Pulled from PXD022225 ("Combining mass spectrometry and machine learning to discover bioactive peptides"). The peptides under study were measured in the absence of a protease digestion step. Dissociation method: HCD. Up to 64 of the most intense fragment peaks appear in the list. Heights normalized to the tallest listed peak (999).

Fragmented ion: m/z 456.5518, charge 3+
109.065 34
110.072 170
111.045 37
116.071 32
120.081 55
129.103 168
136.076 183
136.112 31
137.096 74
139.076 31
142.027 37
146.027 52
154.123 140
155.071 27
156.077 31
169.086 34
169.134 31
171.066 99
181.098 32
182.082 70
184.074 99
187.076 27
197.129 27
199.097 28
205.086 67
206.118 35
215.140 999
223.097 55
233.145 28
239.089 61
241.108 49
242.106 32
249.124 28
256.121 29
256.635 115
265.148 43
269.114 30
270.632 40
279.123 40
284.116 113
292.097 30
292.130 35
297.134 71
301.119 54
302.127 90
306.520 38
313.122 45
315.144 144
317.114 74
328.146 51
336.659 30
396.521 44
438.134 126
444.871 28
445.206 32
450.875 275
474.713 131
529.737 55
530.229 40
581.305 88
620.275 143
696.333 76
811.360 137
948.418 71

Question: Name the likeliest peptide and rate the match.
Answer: KYQHDDGRVSY
Est. probability: 0.99

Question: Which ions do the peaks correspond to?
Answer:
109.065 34 none
110.072 170 imm. H
111.045 37 none
116.071 32 none
120.081 55 none
129.103 168 none
136.076 183 imm. Y
136.112 31 none
137.096 74 none
139.076 31 none
142.027 37 none
146.027 52 none
154.123 140 none
155.071 27 none
156.077 31 none
169.086 34 none
169.134 31 none
171.066 99 none
181.098 32 none
182.082 70 y1
184.074 99 none
187.076 27 none
197.129 27 none
199.097 28 none
205.086 67 none
206.118 35 none
215.140 999 none
223.097 55 none
233.145 28 none
239.089 61 none
241.108 49 none
242.106 32 none
249.124 28 none
256.121 29 none
256.635 115 none
265.148 43 none
269.114 30 y2
270.632 40 b4-NH3 2+
279.123 40 none
284.116 113 none
292.097 30 none
292.130 35 none
297.134 71 none
301.119 54 none
302.127 90 none
306.520 38 none
313.122 45 none
315.144 144 none
317.114 74 none
328.146 51 b5-NH3 2+
336.659 30 b5 2+
396.521 44 none
438.134 126 none
444.871 28 none
445.206 32 none
450.875 275 parent-NH3 3+
474.713 131 y8 2+
529.737 55 y9-H2O 2+
530.229 40 y9-NH3 2+
581.305 88 y5
620.275 143 y10 2+
696.333 76 y6
811.360 137 y7
948.418 71 y8